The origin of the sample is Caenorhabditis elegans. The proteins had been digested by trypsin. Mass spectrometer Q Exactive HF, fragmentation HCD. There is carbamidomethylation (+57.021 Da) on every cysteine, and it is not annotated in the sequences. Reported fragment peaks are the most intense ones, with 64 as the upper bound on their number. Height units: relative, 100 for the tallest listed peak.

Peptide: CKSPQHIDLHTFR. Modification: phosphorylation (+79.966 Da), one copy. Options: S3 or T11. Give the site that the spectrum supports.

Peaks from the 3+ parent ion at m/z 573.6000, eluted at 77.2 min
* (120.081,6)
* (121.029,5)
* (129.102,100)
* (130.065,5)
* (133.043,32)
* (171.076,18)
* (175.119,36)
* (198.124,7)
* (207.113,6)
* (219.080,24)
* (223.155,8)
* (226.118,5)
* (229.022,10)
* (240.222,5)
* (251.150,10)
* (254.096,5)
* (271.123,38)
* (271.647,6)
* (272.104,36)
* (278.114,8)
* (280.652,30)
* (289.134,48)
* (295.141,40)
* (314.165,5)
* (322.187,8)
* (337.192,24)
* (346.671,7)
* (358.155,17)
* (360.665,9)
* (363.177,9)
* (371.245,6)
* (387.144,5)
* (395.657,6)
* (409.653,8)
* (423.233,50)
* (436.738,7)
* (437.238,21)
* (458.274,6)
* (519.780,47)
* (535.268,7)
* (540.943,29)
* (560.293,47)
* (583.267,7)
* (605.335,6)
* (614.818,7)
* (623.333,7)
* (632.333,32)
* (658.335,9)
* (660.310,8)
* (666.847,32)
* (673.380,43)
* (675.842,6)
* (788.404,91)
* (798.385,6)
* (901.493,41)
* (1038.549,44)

Modification site S3, peptide CKS[+79.9663]PQHIDLHTFR. Localization to S3 is in line with y(3) at 423.233, y(4) at 560.293 and y(6) at 788.404; localization to T11 is not.

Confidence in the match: almost certain, 98%
Peak annotations: immonium F (120.081), a(1) (133.043), y(1) (175.119), internal PQ-28 (198.124), internal HI-28 (223.155), internal PQ (226.118), internal HI (251.150), b(2)-18 (271.123), y(4)-18^2 (271.647), b(2)-17 (272.104), y(4)^2 (280.652), b(2) (289.134), y(2) (322.187), y(5)^2 (337.192), b(3)-98 (358.155), b(6)-98^2 (360.665), internal PQH (363.177), b(6)^2 (409.653), y(3) (423.233), y(8)^2 (519.780), precursor-98^3 (540.943), y(4) (560.293), b(5)-98 (583.267), y(10)-18^2 (623.333), y(10)^2 (632.333), y(11)-98^2 (666.847), y(5) (673.380), y(6) (788.404), y(7) (901.493), y(8) (1038.549)